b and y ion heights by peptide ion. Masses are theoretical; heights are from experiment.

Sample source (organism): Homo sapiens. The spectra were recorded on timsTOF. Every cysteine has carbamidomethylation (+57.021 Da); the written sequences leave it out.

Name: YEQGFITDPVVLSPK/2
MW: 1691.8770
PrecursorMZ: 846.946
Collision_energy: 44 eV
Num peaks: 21
244.1656 19 y2
293.1132 23 b2
331.1976 70 y3
421.1718 55 b3
444.2816 34 y4
478.1932 37 b4
543.3501 33 y5
625.2617 40 b5
642.4185 7 y6
738.3457 28 b6
739.4713 77 y7
839.3934 16 b7
854.4982 39 y8
954.4203 27 b8
955.5459 100 y9
1051.4731 3 b9
1068.6299 29 y10
1215.6984 28 y11
1249.6100 10 b11
1272.7198 37 y12
1400.7784 21 y13

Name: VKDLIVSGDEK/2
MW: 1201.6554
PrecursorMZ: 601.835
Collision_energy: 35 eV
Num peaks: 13
228.1707 68 b2
276.1554 21 y2
343.1976 61 b3
448.2038 19 y4
456.2816 47 b4
535.2358 93 y5
634.3043 66 y6
747.3883 66 y7
860.4724 87 y8
927.5146 74 b9
975.4993 100 y9
1056.5571 39 b10
1103.5942 52 y10

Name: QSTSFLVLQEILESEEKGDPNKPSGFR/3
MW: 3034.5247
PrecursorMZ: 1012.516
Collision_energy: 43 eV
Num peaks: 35
216.0979 99 b2
317.1456 42 b3
379.2088 60 y3
404.1776 45 b4
451.7458 63 y8^2+
466.2408 34 y4
537.7700 79 y10^2+
551.2460 86 b5
563.2936 81 y5
601.8174 45 y11^2+
664.3301 73 b6
666.3387 12 y12^2+
691.3886 27 y6
763.3985 47 b7
774.3761 38 y14^2+
805.4315 40 y7
838.8973 39 y15^2+
876.4825 23 b8
895.4394 42 y16^2+
902.4843 92 y8
951.9814 51 y17^2+
1004.5411 43 b9
1016.5027 88 y18^2+
1017.5112 26 y9
1067.5311 26 b19^2+
1080.5320 57 y19^2+
1137.0741 39 y20^2+
1186.6083 72 y21^2+
1243.1503 100 y22^2+
1246.6677 7 b11
1316.6844 42 y23^2+
1360.2006 25 y24^2+
1410.7244 45 y25^2+
1454.2404 9 y26^2+
1488.7944 5 b13

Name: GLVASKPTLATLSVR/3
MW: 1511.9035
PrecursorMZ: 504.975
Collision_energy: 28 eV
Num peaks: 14
361.2194 30 y3
474.3035 53 y4
479.2900 65 y9^2+
543.3375 57 y10^2+
575.3511 81 y5
622.3721 17 y12^2+
646.3882 63 y6
671.9062 49 y13^2+
754.4457 47 b8
759.4723 18 y7
860.5200 45 y8
867.5298 41 b9
957.5728 100 y9
1085.6677 47 y10

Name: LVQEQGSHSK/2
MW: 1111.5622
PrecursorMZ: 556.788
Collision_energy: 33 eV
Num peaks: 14
234.1448 7 y2
341.2183 25 b3
371.2037 8 y3
458.2358 20 y4
470.2609 20 b4
515.2573 66 y5
598.3195 19 b5
643.3158 81 y6
655.3409 36 b6
772.3584 99 y7
879.4319 14 b8
900.4170 100 y8
966.4639 15 b9
999.4854 18 y9

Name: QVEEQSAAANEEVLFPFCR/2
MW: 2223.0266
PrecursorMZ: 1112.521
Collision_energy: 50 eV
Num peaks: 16
357.1768 56 b3
486.2195 42 b4
579.2708 100 y4
614.2780 68 b5
701.3101 54 b6
726.3392 49 y5
772.3472 31 b7
839.4233 56 y6
843.3843 45 b8
914.4214 41 b9
1028.4644 10 b10
1196.5769 20 y9
1286.5496 80 b12
1381.6569 34 y11
1452.6940 9 y12
1523.7311 26 y13

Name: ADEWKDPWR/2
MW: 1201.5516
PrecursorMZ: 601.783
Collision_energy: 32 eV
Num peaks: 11
316.1139 59 b3
361.1983 6 y2
458.2510 84 y3
502.1932 100 b4
573.2780 59 y4
701.3729 42 y5
745.3151 43 b6
842.3679 31 b7
887.4523 45 y6
1016.4948 45 y7
1028.4473 47 b8

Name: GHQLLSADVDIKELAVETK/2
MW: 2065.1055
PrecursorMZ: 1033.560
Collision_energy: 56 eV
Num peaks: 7
323.1462 92 b3
436.2303 100 b4
547.3086 81 y5
549.3143 70 b5
660.3926 49 y6
789.4352 32 y7
1406.7274 27 b13

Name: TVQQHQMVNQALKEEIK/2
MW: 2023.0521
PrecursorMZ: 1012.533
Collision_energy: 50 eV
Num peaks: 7
594.2994 50 b5
646.3770 57 y5
759.4611 100 y6
830.4982 65 y7
853.3985 10 b7
952.4669 41 b8
1302.7086 60 y11

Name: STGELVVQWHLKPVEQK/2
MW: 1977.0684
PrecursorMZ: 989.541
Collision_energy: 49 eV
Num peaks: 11
375.1510 79 b4
488.2351 37 b5
503.2824 67 y4
587.3035 9 b6
600.3351 50 y5
686.3719 100 b7
728.4301 64 y6
841.5142 34 y7
978.5731 31 y8
1164.6525 54 y9
1250.6528 20 b11

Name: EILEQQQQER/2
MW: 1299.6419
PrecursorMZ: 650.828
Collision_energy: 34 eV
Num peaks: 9
243.1339 46 b2
356.2180 35 b3
432.2201 28 y3
485.2606 25 b4
560.2787 55 y4
688.3373 100 y5
816.3959 83 y6
945.4385 35 y7
1058.5225 29 y8